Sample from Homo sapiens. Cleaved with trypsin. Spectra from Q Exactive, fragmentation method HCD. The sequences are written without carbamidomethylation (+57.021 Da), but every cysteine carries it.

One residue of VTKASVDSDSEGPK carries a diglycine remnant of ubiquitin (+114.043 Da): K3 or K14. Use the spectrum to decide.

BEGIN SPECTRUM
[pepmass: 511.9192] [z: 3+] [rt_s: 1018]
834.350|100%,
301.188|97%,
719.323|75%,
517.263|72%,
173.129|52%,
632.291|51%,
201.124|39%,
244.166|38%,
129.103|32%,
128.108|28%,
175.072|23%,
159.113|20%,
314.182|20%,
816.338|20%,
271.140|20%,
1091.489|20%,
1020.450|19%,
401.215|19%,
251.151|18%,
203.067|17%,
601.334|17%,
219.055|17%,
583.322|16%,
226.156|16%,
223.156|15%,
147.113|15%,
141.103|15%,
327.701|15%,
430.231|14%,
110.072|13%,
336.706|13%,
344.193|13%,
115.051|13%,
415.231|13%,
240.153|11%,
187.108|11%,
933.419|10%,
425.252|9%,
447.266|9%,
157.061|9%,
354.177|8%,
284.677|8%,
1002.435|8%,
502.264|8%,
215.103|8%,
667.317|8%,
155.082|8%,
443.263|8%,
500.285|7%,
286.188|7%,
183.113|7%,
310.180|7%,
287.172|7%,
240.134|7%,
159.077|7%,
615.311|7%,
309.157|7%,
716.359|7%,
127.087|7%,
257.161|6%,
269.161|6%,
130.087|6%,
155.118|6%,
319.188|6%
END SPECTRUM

Localization to K3 is in line with y3 at 301.188, y7 at 719.323 and y8 at 834.350; localization to K14 is not. Site = K3; peptide = VTK[GG]ASVDSDSEGPK.

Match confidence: almost certain, 99%
Ion assignments: 127.087 = internal GP-CO, 129.103 = y1-H2O, 130.087 = y1-NH3, 147.113 = y1, 155.082 = internal GP, 159.077 = internal AS, 159.113 = internal SV-CO, 173.129 = a2, 175.072 = internal DS-CO, 183.113 = b2-H2O, 187.108 = internal SV, 201.124 = b2, 203.067 = internal DS, 215.103 = internal VD, 226.156 = y2-H2O, 244.166 = y2, 286.188 = internal K[GG]A-CO, 301.188 = y3, 314.182 = internal K[GG]A, 344.193 = internal TK[GG], 401.215 = internal K[GG]AS, 415.231 = internal TK[GG]A, 425.252 = b3-H2O, 430.231 = y4, 443.263 = b3, 500.285 = internal K[GG]ASV, 502.264 = internal TK[GG]AS, 517.263 = y5, 583.322 = b5-H2O, 601.334 = b5, 632.291 = y6, 667.317 = y12 2+, 719.323 = y7, 816.338 = y8-H2O, 834.350 = y8, 933.419 = y9, 1002.435 = y10-H2O, 1020.450 = y10, 1091.489 = y11